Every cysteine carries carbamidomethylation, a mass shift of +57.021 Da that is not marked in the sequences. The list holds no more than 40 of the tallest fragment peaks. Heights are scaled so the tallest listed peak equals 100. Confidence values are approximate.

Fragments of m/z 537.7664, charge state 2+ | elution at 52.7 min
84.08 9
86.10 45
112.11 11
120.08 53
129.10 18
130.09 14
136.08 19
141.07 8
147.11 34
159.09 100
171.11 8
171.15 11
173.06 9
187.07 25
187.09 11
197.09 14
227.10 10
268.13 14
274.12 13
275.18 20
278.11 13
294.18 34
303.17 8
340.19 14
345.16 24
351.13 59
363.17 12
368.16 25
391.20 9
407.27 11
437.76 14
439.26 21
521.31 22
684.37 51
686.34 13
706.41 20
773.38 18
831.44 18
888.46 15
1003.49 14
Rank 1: AN[Deamidated]GFYNIFK
Reliability: 0.99
PTMs: deamidation on N2
Molecular formula: C52H71N11O14
Monoisotopic mass: 1073.5182 Da
Mass error: +0.0 ppm
Bond coverage: 8 of 8
Measured neutral mass: 1073.518 Da
Ions assigned: y1 (147.11) | y2 (294.18) | y3 (407.27) | y4 (521.31) | y5 (684.37) | y6 (831.44) | y7 (888.46) | y8 (1003.49) | b2 (187.07) | y1-H2O (129.10) | y1-NH3 (130.09) | internal-N[Deamidated]G (173.06) | internal-YN (278.11) | internal-GFY (368.16) | internal-YNI (391.20) | immonium K-NH3 (84.08) | immonium L/I (86.10) | immonium F (120.08) | immonium Y (136.08)

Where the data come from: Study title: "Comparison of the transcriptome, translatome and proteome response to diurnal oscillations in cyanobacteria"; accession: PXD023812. The sample was taken from Synechocystis sp. PCC 6803 substr. GT-I. Experimental condition: strain: PCC 6803 substrain GT-I; material: cells; medium: BG-11; setting: turbidostat photobioreactor, artificial day-night light regime, 7% CO2. Protein digestion was performed with trypsin. Peptides were fragmented with HCD and the spectra were recorded on Q Exactive HF.